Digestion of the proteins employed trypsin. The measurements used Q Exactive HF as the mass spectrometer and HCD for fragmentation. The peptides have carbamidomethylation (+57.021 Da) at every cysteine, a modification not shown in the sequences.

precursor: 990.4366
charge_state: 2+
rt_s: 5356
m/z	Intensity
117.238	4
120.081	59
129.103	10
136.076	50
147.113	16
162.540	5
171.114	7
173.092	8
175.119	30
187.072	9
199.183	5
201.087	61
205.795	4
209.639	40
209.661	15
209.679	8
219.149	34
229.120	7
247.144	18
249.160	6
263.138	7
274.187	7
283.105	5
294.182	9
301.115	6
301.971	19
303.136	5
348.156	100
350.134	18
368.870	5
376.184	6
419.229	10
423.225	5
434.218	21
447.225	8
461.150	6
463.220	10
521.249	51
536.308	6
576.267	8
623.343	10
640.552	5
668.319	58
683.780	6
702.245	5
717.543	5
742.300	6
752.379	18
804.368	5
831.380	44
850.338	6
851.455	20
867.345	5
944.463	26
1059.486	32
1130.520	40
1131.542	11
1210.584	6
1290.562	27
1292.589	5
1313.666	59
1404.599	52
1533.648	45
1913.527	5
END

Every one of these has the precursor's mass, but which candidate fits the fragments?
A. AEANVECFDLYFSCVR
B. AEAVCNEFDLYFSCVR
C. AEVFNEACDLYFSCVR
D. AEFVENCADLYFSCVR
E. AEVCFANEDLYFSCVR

D fits best. Compare the matched b and y ions: 9 for A, 9 for B, 12 for C, 17 for D and 9 for E.

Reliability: 99%
Peak annotations:
175.119: y1
274.187: y2
434.218: y3
521.249: y4
668.319: y5
831.380: y6
944.463: y7
1059.486: y8
1130.520: y9
1290.562: y10
1404.599: y11
1533.648: y12
201.087: b2
348.156: b3
447.225: b4
576.267: b5
850.338: b7
173.092: a2
419.229: a4
187.072: internal AD
219.149: internal FV-CO
229.120: internal VE
247.144: internal FV
376.184: internal EFV
463.220: internal ADLY
120.081: imm(F)
136.076: imm(Y)